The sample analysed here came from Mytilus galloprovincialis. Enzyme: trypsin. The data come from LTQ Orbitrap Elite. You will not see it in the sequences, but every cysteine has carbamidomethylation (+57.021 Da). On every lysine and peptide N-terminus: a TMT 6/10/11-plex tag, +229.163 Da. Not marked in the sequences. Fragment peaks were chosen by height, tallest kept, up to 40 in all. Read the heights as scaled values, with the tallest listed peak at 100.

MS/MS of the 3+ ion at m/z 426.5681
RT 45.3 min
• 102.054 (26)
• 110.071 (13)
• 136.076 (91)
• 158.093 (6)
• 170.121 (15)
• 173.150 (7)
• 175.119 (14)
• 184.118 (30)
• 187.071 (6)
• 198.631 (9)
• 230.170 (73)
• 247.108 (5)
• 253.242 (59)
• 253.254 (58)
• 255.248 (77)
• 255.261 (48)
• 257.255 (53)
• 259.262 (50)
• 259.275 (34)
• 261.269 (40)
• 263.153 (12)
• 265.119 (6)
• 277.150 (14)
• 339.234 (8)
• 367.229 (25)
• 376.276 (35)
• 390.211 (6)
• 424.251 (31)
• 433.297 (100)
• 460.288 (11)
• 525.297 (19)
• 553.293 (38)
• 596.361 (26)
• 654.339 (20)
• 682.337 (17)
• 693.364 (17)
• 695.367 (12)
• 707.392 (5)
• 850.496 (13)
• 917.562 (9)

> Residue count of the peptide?
Residue count: 7.

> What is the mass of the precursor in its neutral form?
Evaluating 3 × (m/z − 1.00728) gives 1276.682 Da.

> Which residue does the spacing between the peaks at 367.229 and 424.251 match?
Gap: 57.022 | Match: glycine (G) | Residue mass: 57.021

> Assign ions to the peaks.
376.276: y_1 +K | 433.297: y_2 +G | 596.361: y_3 +Y | 367.229: b_1 +H | 184.118: b_1²⁺ | 424.251: b_2 +G | 553.293: b_3 +E | 277.150: b_3²⁺ | 682.337: b_4 +E | 707.392: y_4-H2O | 339.234: a_1 | 525.297: a_3 | 654.339: a_4 | 102.054: E immonium | 110.071: H immonium | 136.076: Y immonium | 230.170: whole tag

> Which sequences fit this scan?
HGEEYGK
Posterior probability: 0.99